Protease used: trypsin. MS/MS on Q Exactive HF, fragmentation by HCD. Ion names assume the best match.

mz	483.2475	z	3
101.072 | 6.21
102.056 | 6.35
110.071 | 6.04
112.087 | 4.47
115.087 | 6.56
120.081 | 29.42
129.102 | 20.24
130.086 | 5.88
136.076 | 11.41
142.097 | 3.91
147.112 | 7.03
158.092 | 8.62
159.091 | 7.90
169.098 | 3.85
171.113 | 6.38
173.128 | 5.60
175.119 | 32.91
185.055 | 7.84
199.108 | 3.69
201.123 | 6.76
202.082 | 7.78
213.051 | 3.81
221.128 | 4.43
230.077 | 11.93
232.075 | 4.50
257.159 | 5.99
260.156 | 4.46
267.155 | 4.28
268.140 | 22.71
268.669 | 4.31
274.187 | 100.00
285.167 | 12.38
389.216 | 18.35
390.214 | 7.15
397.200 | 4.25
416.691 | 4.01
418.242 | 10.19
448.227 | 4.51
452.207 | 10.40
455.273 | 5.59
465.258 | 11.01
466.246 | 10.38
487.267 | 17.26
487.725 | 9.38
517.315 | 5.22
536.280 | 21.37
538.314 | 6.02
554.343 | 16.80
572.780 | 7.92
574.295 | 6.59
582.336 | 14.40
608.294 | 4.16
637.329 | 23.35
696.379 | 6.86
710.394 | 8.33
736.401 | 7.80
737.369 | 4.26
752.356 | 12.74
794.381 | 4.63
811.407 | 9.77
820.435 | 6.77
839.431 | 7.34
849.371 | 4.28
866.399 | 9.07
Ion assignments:
101.07  a1
112.09  imm(R-NH3)
120.08  imm(F)
158.09  y1-NH3
171.11  int PT-CO
173.13  int TV-CO
175.12  y1
199.11  int PT
201.12  int TV
202.08  int ND-CO
230.08  int ND
257.16  y2-NH3
267.16  b2-H2O
268.14  b2-NH3
274.19  y2
285.17  b2
389.22  y3
397.20  b7-H2O^2+
465.26  b4-H2O
466.25  b4-NH3
536.28  y4
554.34  a5
582.34  b5
637.33  y5
696.38  b6
752.36  y6
794.38  b7-NH3
811.41  b7
849.37  y7-NH3
866.40  y7
Top candidate: QRPTVNDTFDVR (almost certain, 99%)
Modifications: none
Chemical formula: C61H98N20O21
Calculated monoisotopic mass: 1446.7215 Da
Precursor mass error: -0.6 ppm
Bond coverage: 8 of 11
Cleavage: one end was not made by the enzyme